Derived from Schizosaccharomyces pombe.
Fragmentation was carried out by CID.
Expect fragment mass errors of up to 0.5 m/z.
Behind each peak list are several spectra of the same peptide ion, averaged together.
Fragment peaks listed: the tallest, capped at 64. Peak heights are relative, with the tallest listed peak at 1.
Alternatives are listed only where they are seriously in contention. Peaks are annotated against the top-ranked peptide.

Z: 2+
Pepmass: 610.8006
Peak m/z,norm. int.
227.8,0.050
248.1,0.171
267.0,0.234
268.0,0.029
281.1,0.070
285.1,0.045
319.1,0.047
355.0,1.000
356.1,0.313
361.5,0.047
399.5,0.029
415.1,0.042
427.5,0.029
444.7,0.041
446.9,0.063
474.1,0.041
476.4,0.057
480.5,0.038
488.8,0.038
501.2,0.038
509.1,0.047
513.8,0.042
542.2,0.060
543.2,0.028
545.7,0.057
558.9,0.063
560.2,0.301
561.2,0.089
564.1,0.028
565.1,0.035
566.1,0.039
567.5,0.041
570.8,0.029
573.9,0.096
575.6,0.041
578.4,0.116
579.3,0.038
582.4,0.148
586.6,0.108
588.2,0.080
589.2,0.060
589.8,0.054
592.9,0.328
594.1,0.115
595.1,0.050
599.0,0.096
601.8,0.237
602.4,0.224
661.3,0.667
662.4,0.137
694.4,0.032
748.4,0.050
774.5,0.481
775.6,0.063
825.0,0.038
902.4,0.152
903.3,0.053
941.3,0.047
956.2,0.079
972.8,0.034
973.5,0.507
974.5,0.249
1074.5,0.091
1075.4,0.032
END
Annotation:
661.3	y6
774.5	y7 +L
902.4	y8 +Q
973.5	y9 +A
319.1	b3 +SC[+57.0215]A
560.2	b5 +QL
1074.5	b10
542.2	b5-H2O
248.1	y2 or b2
601.8	precursor-H2O 2+
561.2	b5 M+1
662.4	y6 M+1
775.6	y7 M+1
903.3	y8 M+1
974.5	y9 M+1
1075.4	b10 M+1
Candidate: SC[+57.0215]AQLGENLTK (99%)
Cleavages seen: 5 of 10
Source protein: Uncharacterized calcium-binding protein C1687.14c (SPAC1687.14c, O94455)
Position in protein: 37-47